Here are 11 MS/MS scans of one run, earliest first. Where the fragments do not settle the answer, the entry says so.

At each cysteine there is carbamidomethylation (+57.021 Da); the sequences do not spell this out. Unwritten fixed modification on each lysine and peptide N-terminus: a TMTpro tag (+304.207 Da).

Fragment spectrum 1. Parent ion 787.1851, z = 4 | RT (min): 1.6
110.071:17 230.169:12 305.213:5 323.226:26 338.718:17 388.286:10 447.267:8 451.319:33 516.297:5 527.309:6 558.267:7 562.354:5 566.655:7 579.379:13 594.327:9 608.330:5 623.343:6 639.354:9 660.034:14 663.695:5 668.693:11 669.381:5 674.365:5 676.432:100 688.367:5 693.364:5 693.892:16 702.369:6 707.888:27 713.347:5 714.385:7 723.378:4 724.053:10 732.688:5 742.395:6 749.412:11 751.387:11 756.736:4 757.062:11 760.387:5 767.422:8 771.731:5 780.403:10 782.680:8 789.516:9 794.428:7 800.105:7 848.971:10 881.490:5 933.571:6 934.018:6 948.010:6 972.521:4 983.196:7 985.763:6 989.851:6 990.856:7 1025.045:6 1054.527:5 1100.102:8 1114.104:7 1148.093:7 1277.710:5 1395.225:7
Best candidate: GSGKDSHHPARTAHYGSLPQK at M+2
ID confidence: highly likely
Other possibilities: -
Explained peaks: 451.319 -> y1 +K; 579.379 -> y2 +Q; 676.432 -> y3 +P; 338.718 -> y3²⁺; 789.516 -> y4 +L; 933.571 -> y6 +GS; 934.018 -> y14²⁺; 668.693 -> y15³⁺ +H; 527.309 -> b5²⁺; 1277.710 -> b7 +SH; 639.354 -> b7²⁺; 707.888 -> b8²⁺ +H; 756.736 -> b16³⁺; 562.354 -> y2-NH3; 110.071 -> immonium H; 305.213 -> intact tag

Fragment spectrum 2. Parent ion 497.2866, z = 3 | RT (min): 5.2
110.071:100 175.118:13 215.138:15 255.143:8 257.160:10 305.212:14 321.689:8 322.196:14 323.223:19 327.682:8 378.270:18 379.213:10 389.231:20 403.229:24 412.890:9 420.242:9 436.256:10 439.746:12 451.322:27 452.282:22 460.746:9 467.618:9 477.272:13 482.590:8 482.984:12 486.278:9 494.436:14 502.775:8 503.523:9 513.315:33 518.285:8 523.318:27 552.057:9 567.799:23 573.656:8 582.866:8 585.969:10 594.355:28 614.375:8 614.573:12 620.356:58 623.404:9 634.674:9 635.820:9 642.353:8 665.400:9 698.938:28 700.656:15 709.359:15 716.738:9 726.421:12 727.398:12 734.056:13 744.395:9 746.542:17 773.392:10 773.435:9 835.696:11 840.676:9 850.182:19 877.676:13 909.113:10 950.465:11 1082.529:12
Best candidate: FAAAT(-18.01)GATPIAGR
ID confidence: more likely than not
Other possibilities: FAAATGAT(-18.01)PIAGR, less likely
Explained peaks, taking the likeliest candidate: 175.118 -> y1 +R; 513.315 -> y5; 257.160 -> y5²⁺; 452.282 -> b1 +F; 523.318 -> b2 +A; 594.355 -> b3 +A; 439.746 -> y10-H2O²⁺; 305.212 -> intact tag

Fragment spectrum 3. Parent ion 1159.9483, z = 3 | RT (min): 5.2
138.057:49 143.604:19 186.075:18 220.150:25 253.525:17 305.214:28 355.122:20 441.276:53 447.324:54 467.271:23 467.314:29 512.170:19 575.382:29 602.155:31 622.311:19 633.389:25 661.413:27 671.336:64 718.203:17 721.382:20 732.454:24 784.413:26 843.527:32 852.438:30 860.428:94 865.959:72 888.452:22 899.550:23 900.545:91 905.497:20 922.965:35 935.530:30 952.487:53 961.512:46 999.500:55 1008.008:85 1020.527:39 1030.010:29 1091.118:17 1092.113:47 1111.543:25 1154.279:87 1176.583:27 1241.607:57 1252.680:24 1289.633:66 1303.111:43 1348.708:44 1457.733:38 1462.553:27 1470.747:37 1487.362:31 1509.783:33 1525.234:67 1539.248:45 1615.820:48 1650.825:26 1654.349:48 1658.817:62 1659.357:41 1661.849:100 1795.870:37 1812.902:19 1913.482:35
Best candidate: GLTGPIGPP(+15.99)GPAGAP(+15.99)GDKGESGPSGPAGPTGAR
ID confidence: less likely
Other possibilities: -
Explained peaks: 1111.543 -> y13; 922.965 -> y17²⁺; 1008.008 -> y19²⁺ +P(+15.99)G; 1289.633 -> y26²⁺; 633.389 -> b4; 843.527 -> b6 +PI; 900.545 -> b7 +G; 1091.118 -> b18²⁺; 852.438 -> y10-H2O; 999.500 -> y19-NH3²⁺; 447.324 -> a2; 1154.279 -> precursor-NH3³⁺; 305.214 -> intact tag

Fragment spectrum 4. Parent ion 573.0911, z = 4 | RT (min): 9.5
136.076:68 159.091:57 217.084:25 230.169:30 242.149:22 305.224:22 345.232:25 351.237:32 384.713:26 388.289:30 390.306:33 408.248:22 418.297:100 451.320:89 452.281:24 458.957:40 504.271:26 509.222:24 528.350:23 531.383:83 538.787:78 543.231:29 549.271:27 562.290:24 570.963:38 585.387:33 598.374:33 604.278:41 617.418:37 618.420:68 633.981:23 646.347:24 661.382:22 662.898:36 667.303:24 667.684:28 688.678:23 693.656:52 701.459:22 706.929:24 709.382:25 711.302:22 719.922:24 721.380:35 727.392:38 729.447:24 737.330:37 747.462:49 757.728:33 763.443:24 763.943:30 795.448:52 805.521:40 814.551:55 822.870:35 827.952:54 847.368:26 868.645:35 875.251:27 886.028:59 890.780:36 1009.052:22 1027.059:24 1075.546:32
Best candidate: LLSESN(+0.98)ERLQLHLK
ID confidence: more likely than not
Other possibilities: LLSESNERLQ(+0.98)LHLK, less likely
Explained peaks, taking the likeliest candidate: 451.320 -> y1 +K; 701.459 -> y3 +HL; 351.237 -> y3²⁺; 814.551 -> y4 +L; 528.350 -> y6²⁺ +LQ; 418.297 -> b1 +L; 531.383 -> b2 +L; 618.420 -> b3 +S; 747.462 -> b4 +E; 719.922 -> y9-NH3²⁺; 763.443 -> y10-NH3²⁺; 827.952 -> y11-NH3²⁺; 729.447 -> b4-H2O; 390.306 -> a1; 763.943 -> y10-NH3²⁺ M+1

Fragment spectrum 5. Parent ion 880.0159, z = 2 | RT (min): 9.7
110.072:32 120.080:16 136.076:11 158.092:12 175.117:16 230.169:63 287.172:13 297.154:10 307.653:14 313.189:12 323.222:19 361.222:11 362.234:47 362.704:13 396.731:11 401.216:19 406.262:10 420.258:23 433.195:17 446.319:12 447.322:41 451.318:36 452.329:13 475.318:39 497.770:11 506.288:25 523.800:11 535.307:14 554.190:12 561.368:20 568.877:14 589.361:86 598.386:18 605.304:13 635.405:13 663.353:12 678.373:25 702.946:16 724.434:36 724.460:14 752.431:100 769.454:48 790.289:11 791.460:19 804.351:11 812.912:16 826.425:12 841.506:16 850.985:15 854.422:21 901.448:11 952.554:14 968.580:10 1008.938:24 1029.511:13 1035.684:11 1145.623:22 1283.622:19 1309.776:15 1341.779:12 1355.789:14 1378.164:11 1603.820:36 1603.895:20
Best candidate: NSTAIQELFK
ID confidence: more likely than not
Other possibilities: -
Explained peaks: 451.318 -> y1 +K; 598.386 -> y2 +F; 968.580 -> y5 +QEL; 506.288 -> b2 +NS; 678.373 -> b4 +TA; 791.460 -> b5 +I; 120.080 -> immonium F

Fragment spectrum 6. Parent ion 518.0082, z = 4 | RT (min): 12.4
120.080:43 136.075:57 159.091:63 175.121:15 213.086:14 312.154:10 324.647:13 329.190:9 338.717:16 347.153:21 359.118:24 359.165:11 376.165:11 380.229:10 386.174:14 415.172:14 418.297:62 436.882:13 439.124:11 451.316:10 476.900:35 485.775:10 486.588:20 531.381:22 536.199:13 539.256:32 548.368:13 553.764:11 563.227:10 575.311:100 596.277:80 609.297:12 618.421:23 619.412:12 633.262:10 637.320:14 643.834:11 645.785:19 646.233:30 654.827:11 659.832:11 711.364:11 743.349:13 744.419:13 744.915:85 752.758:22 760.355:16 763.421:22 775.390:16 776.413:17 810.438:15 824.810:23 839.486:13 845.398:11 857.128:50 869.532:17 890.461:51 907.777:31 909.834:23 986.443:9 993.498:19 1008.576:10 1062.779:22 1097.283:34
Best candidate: LISWYDNEFGYSNR at M+1
ID confidence: almost certain
Other possibilities: -
Explained peaks: 175.121 -> y1 +R; 539.256 -> y4 +YSN; 596.277 -> y5 +G; 743.349 -> y6 +F; 986.443 -> y8 +NE; 418.297 -> b1 +L; 531.381 -> b2 +I; 618.421 -> b3 +S; 359.165 -> y3-NH3; 359.118 -> int(DNE); 120.080 -> immonium F; 136.075 -> immonium Y; 159.091 -> immonium W

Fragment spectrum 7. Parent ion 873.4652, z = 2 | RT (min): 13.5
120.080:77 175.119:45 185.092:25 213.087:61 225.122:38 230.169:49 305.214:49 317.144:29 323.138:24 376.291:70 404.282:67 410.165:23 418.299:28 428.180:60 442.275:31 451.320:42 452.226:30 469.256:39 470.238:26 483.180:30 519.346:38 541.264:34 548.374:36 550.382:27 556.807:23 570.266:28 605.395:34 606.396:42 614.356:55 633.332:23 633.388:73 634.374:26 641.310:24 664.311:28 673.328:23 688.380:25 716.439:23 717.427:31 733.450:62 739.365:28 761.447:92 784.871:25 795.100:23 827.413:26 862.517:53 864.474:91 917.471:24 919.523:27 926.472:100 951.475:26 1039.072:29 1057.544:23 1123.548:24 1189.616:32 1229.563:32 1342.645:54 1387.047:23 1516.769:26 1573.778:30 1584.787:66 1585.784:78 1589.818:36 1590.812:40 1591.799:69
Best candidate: VIGMDVAASEFFR
ID confidence: almost certain
Other possibilities: -
Explained peaks: 175.119 -> y1 +R; 469.256 -> y3 +FF; 926.472 -> y8; 1229.563 -> y11 +GMD; 1342.645 -> y12 +I; 404.282 -> b1 +V; 919.523 -> b6; 452.226 -> y3-NH3; 376.291 -> a1; 120.080 -> immonium F; 305.214 -> intact tag

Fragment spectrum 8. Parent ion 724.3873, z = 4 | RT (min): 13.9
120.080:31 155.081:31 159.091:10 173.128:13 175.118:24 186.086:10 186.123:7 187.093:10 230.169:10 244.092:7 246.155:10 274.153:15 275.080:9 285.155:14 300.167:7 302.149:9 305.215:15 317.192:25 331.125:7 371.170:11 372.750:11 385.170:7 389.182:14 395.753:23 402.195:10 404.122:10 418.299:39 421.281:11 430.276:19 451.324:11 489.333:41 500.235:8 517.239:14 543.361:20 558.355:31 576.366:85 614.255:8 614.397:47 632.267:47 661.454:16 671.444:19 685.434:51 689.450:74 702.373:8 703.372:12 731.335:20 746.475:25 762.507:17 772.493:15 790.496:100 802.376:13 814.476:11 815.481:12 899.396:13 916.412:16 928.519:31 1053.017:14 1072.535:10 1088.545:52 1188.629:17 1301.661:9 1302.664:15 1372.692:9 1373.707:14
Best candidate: LASLTPGFSGADVANVCNEAALIAAR at M+2
ID confidence: almost certain
Other possibilities: -
Explained peaks: 175.118 -> y1 +R; 246.155 -> y2 +A; 317.192 -> y3 +A; 430.276 -> y4 +I; 543.361 -> y5 +L; 614.397 -> y6 +A; 685.434 -> y7 +A; 814.476 -> y8 +E; 928.519 -> y9 +N; 1088.545 -> y10 +C; 1301.661 -> y12 +NV; 1372.692 -> y13 +A; 418.299 -> b1 +L; 489.333 -> b2 +A; 576.366 -> b3 +S; 689.450 -> b4 +L; 790.496 -> b5 +T; 300.167 -> y3-NH3; 558.355 -> b3-H2O; 671.444 -> b4-H2O; 772.493 -> b5-H2O; 661.454 -> a4; 762.507 -> a5; 155.081 -> int(PG); 186.086 -> int(AN); 244.092 -> int(NE); 275.080 -> int(CN); 285.155 -> int(VAN); 302.149 -> int(PGF); 331.125 -> int(SGAD); 389.182 -> int(PGFS); 404.122 -> int(CNE); 517.239 -> int(PGFSGA); 120.080 -> immonium F; 305.215 -> intact tag; 815.481 -> y8 M+1; 1302.664 -> y12 M+1; 1373.707 -> y13 M+1

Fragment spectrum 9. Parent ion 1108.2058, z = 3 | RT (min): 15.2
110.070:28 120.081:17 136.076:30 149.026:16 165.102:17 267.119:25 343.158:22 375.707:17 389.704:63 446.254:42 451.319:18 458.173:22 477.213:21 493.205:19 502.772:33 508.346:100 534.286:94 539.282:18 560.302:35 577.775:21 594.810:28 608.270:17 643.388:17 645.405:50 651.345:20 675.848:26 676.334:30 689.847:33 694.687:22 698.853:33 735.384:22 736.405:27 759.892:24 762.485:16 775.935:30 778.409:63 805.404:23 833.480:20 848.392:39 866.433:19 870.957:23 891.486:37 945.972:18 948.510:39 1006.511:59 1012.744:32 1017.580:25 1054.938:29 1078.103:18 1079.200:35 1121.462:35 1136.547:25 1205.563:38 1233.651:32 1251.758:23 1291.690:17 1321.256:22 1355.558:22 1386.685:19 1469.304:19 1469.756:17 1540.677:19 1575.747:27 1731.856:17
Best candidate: NDPFIDLNYMVYM(+15.99)FQYDSTHGK
ID confidence: about even
Other possibilities: NDPFIDLNYM(+15.99)VYMFQYDSTHGK, about even
Explained peaks, taking the likeliest candidate: 451.319 -> y1 +K; 508.346 -> y2 +G; 645.405 -> y3 +H; 833.480 -> y5 +ST; 948.510 -> y6 +D; 1386.685 -> y9 +FQY; 534.286 -> b2 +ND; 778.409 -> b4 +PF; 891.486 -> b5 +I; 1006.511 -> b6 +D; 1233.651 -> b8 +LN; 458.173 -> int(YM(+15.99)F); 110.070 -> immonium H; 120.081 -> immonium F; 136.076 -> immonium Y

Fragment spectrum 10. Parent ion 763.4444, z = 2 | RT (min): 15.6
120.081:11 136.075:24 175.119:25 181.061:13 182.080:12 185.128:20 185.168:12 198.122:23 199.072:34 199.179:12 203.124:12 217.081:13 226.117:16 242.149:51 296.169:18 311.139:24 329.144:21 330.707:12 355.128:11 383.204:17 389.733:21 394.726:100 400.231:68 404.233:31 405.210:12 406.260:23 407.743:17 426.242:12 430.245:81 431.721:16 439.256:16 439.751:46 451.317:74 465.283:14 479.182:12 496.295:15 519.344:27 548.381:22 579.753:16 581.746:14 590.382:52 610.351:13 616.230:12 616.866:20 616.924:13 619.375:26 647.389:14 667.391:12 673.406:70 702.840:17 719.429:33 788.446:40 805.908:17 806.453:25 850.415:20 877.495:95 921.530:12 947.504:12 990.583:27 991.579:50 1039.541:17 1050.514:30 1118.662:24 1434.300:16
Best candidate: TLAESALQLLY
ID confidence: almost certain
Other possibilities: -
Explained peaks: 182.080 -> y1 +Y; 406.260 -> b1 +T; 519.344 -> b2 +L; 590.382 -> b3 +A; 719.429 -> b4 +E; 806.453 -> b5 +S; 877.495 -> b6 +A; 990.583 -> b7 +L; 788.446 -> b5-H2O; 136.075 -> immonium Y

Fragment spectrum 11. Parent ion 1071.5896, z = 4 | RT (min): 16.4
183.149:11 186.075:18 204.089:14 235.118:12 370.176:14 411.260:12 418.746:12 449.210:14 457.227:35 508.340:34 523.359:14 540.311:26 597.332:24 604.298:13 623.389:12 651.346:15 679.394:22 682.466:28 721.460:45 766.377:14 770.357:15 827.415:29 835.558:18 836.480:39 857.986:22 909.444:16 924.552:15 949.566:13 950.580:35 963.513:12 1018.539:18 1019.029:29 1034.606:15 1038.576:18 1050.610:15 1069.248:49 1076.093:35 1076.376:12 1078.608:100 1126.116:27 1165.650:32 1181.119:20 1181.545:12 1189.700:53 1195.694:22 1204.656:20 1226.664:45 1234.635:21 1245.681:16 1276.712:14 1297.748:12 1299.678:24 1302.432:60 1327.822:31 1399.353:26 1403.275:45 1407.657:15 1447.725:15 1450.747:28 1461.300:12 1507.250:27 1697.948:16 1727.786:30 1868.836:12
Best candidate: AVFVDLEPTVIDEVRTGTYRQ(+0.98)LFHPEQLITGK at M+2
ID confidence: about even
Other possibilities: AVFVDLEPTVIDEVRTGTYRQLFHPEQLITGK at M+3, less likely
Explained peaks, taking the likeliest candidate: 508.340 -> y2 +GK; 835.558 -> y5 +LIT; 1189.700 -> y8 +PEQ; 721.460 -> b4; 836.480 -> b5 +D; 949.566 -> b6 +L; 1078.608 -> b7 +E; 1276.712 -> b9 +PT; 1697.948 -> y12-H2O; 1050.610 -> a7; 411.260 -> int(PTVI); 449.210 -> int(YRQ(+0.98)); 457.227 -> int(VDLE)

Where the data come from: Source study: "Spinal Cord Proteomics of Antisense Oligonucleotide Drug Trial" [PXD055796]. Species sampled: Homo sapiens. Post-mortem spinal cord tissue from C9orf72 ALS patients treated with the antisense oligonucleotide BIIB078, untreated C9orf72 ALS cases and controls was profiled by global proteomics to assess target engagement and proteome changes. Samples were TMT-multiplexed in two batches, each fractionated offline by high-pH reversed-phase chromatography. Experimental condition: run type: fraction series; material: spinal cord tissue; extract: high-pH reversed-phase peptide fraction; fraction: 05. enzyme=trypsin. The instrument was Orbitrap Astral, and the fragmentation method was HCD.